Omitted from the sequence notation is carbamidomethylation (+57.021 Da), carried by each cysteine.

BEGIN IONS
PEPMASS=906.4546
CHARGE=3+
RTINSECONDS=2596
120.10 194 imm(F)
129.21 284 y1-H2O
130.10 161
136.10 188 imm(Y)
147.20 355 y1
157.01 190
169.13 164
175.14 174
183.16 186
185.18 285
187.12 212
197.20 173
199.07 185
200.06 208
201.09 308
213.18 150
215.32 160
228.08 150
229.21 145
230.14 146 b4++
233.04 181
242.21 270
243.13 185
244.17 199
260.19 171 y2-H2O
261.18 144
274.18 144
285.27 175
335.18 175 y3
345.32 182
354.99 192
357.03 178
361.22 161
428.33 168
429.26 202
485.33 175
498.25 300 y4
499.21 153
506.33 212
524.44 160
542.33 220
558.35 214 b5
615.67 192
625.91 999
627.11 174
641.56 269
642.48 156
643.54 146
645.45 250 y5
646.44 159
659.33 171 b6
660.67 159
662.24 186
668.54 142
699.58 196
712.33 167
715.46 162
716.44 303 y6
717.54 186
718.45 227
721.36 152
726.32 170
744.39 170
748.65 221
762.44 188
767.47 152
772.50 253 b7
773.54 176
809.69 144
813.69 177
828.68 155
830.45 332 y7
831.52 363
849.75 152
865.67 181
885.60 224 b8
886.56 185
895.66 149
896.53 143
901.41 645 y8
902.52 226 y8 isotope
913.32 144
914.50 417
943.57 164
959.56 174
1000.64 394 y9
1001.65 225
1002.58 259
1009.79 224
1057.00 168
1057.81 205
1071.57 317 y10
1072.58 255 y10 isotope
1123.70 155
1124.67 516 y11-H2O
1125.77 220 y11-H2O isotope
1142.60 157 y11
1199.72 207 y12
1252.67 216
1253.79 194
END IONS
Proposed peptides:
- KNESVTILTATSGDTGAAVANAFYGMK: 99%
PTMs: none
Chemical formula: C117H189N31O41S
Mass error: +1.5 ppm
Intensity explained: 30%
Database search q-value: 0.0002

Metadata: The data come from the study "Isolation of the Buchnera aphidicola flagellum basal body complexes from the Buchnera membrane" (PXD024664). Taxonomy: Buchnera aphidicola str. APS (Acyrthosiphon pisum). Experimental condition: strain: APS (symbiont of Acyrthosiphon pisum); material: Buchnera cells isolated from pea aphids; host: Acyrthosiphon pisum line LSR1, 4th instar. The peptides result from digestion with trypsin. The mass spectrometer was Orbitrap Fusion. Expect fragment mass errors of up to 0.5 m/z.